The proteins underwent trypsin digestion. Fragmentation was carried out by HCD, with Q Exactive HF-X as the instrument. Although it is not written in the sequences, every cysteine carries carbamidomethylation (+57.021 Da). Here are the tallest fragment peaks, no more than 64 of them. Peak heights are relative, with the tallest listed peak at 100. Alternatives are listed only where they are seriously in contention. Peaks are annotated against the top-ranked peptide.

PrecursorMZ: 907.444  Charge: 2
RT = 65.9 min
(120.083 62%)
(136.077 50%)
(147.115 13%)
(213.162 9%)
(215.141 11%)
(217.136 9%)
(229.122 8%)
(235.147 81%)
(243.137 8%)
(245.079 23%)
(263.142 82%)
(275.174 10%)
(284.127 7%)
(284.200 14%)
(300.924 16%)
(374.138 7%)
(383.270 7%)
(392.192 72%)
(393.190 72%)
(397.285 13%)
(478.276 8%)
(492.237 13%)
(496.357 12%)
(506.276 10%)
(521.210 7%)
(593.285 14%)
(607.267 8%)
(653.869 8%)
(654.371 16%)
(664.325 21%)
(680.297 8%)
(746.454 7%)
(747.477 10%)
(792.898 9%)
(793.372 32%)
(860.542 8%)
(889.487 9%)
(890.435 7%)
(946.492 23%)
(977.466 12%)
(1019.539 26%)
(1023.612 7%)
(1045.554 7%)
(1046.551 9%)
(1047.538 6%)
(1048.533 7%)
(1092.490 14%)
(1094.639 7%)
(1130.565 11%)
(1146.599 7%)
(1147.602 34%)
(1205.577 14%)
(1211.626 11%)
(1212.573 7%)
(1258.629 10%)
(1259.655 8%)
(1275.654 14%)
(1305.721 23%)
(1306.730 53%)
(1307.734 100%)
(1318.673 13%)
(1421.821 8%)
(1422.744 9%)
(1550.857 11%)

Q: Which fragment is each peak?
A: y1 at 147.115; y4 at 492.237; y5 at 593.285; y6 at 664.325; y7 at 793.372; y9 at 1019.539; y10 at 1147.602; y11 at 1275.654; y12 at 1422.744; b2 at 245.079; y10-NH3 at 1130.565; y11-NH3 at 1258.629; b3-H2O at 374.138; b4-H2O at 521.210; immonium F at 120.083

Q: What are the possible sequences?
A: EDFFQQLLEATSEEK 0.99

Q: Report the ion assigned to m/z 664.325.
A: The peak at m/z 664.325 is assigned to y6, which represents the last 6 residues (ATSEEK), charge 1+.